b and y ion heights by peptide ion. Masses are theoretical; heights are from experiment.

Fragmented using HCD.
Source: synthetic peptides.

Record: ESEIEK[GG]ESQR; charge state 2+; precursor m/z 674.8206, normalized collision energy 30
175.119;14 [y1]
217.082;9 [b2]
303.178;10 [y2]
346.124;32 [b3]
390.210;30 [y3]
445.720;9 [y6++]
459.209;10 [b4]
502.262;16 [y7++]
519.252;45 [y4]
588.251;8 [b5]
610.299;10 [y9++]
761.390;70 [y5]
890.433;100 [y6]
1003.517;50 [y7]
1132.559;16 [y8]

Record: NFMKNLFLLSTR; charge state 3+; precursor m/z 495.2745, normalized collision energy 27
175.119;6 [y1]
238.645;6 [y4++]
262.119;10 [b2]
276.167;4 [y2]
295.187;4 [y5++]
363.199;61 [y3]
374.694;4 [b6++]
393.159;5 [b3]
448.228;3 [b7++]
476.283;100 [y4]
504.770;2 [b8++]
521.254;2 [b4]
546.332;6 [y9++]
589.367;85 [y5]
611.852;20 [y10++]
635.297;9 [b5]
685.387;5 [y11++]
736.435;16 [y6]
748.381;34 [b6]
849.519;3 [y7]
895.449;19 [b7]
963.562;9 [y8]
1008.534;7 [b8]

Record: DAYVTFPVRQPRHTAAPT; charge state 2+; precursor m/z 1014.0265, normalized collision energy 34
187.071;5 [b2]
217.118;25 [y2]
288.155;5 [y3]
350.135;47 [b3]
449.203;14 [b4]
550.251;12 [b5]
567.810;3 [y10++]
597.299;7 [y6]
665.871;12 [y12++]
697.319;2 [b6]
715.881;12 [b12++]
739.405;11 [y13++]
753.400;2 [y7]
784.410;4 [b13++]
789.929;5 [y14++]
834.934;4 [b14++]
839.463;6 [y15++]
850.453;14 [y8]
870.452;9 [b15++]
905.971;23 [b16++]
920.995;3 [y16++]
954.497;8 [b17++]
956.513;100 [y17++]
978.512;8 [y9]
1049.542;5 [b9]
1177.600;4 [b10]
1330.734;2 [y12]

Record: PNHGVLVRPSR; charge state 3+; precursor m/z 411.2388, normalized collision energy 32
175.119;16 [y1]
212.103;13 [b2]
262.151;2 [y2]
307.690;2 [y5++]
349.162;2 [b3]
359.204;25 [y3]
364.232;6 [y6++]
413.767;8 [y7++]
442.277;100 [y8++]
505.252;2 [b5]
510.807;97 [y9++]
515.305;3 [y4]
529.299;3 [b10++]
567.828;62 [y10++]
727.457;10 [y6]
826.526;2 [y7]
883.547;7 [y8]

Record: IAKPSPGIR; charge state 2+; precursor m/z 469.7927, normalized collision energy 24
175.119;1 [y1]
185.128;4 [b2]
313.223;5 [b3]
313.685;2 [y6++]
377.732;42 [y7++]
410.276;1 [b4]
413.251;11 [y8++]
442.277;2 [y4]
529.309;3 [y5]
626.362;100 [y6]
754.457;7 [y7]
825.494;2 [y8]

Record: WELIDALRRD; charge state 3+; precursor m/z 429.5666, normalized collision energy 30
290.146;2 [y2]
315.688;45 [y5++]
316.129;4 [b2]
373.201;9 [y6++]
429.213;4 [b3]
429.743;23 [y7++]
486.285;68 [y8++]
542.297;23 [b4]
550.807;100 [y9++]
630.368;1 [y5]
728.361;9 [b6]
745.395;1 [y6]
841.445;3 [b7]

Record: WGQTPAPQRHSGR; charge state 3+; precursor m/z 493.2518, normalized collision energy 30
175.119;3 [y1]
244.108;5 [b2]
372.167;3 [b3]
419.226;8 [y7++]
454.744;5 [y8++]
456.231;1 [y4]
473.214;2 [b4]
503.270;97 [y9++]
553.794;42 [y10++]
617.824;29 [y11++]
646.334;100 [y12++]